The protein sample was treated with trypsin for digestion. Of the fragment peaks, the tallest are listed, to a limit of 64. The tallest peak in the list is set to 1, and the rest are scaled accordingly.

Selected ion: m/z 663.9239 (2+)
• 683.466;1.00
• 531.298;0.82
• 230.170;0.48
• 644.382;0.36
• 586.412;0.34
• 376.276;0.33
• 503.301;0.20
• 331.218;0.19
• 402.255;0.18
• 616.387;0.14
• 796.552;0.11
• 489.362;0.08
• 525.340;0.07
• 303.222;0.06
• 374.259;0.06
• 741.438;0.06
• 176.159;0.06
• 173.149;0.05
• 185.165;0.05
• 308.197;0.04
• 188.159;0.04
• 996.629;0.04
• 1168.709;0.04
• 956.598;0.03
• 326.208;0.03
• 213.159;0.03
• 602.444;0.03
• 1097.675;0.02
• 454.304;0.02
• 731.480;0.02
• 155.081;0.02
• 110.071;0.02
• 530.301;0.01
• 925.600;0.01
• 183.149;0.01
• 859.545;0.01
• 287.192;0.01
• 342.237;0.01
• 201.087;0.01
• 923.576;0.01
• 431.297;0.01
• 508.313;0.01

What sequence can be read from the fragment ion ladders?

A neutral mass of 1325.833 Da follows from the precursor at m/z 663.9239 with charge 2+.

The y-ion series, read from the C-terminus, with a start of 19.018 (water plus a proton):
y1 376.276: +357.258 = K(+229.16)
y2 489.362: +113.086 = L/I
y3 586.412: +97.050 = P
y4 683.466: +97.054 = P
y5 796.552: +113.086 = L/I
y6 925.600: +129.048 = E
y7 996.629: +71.029 = A
Final y -> MH+: 330.21 = T with the terminal +229.16

b series, reading in from the N-terminus, initial value a proton (1.007):
b1 331.218: +330.211 = T with the terminal +229.16
b2 402.255: +71.037 = A
b3 531.298: +129.043 = E
b4 644.382: +113.084 = L/I
b5 741.438: +97.056 = P
From: last b ion; to: whole peptide (MH+ - H2O); difference: 567.39 = a stretch that the mass alone does not identify

Peptide: [+229.1629]-TAELPPLK[+229.1629] | calculated mass: 1325.832 Da. The masses do not tell L from I, so that choice is not read from the ladders.

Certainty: 99%
Identified fragments: internal-AE at 201.087 | intact tag at 230.170 | a1 at 303.222 | internal-LPP at 308.197 | b1 at 331.218 | y4++ at 342.237 | a2 at 374.259 | y1 at 376.276 | b2 at 402.255 | y2 at 489.362 | a3 at 503.301 | b3 at 531.298 | y3 at 586.412 | a4 at 616.387 | b4 at 644.382 | y4 at 683.466 | b5 at 741.438 | y5 at 796.552 | y6 at 925.600 | y7 at 996.629